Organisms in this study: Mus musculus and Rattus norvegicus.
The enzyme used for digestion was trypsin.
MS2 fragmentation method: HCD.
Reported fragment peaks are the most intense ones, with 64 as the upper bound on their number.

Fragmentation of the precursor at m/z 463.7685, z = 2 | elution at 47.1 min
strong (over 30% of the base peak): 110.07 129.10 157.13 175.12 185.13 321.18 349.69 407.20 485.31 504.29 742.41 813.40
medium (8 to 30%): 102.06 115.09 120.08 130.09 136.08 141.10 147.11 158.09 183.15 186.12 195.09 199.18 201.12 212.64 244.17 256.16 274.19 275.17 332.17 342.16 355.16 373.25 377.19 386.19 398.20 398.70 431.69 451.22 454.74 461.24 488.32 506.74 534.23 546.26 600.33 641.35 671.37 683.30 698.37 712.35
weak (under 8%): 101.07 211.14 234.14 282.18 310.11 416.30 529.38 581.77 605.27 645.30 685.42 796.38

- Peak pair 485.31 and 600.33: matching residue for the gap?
  The spacing of 115.02 matches aspartate (D), whose residue mass is 115.03.

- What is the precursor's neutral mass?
  Computed: 925.522 Da. Method: (m/z − 1.00728) × 2.

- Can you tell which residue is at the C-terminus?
  Lysine, K.

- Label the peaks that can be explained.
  [(129.10, "y1-H2O"), (130.09, "y1-NH3"), (147.11, "y1"), (157.13, "a2"), (185.13, "b2"), (186.12, "y2-H2O"), (256.16, "b3"), (275.17, "y3"), (282.18, "int PIA"), (355.16, "int AADP"), (485.31, "y5"), (600.33, "y6"), (671.37, "y7"), (742.41, "y8")]

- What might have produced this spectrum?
  AIAADPIAGK
P(correct): 0.99

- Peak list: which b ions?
  b2 and b3.

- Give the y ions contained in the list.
  y1, y3, y5, y6, y7 and y8.

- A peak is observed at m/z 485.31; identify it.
  The peak at m/z 485.31 is the ion y5, which here means the last 5 residues (PIAGK), charge 1+.

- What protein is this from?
  Low-density lipoprotein receptor-related protein 1B (Lrp1b, Q9JI18, Mus musculus), residues 330 to 339.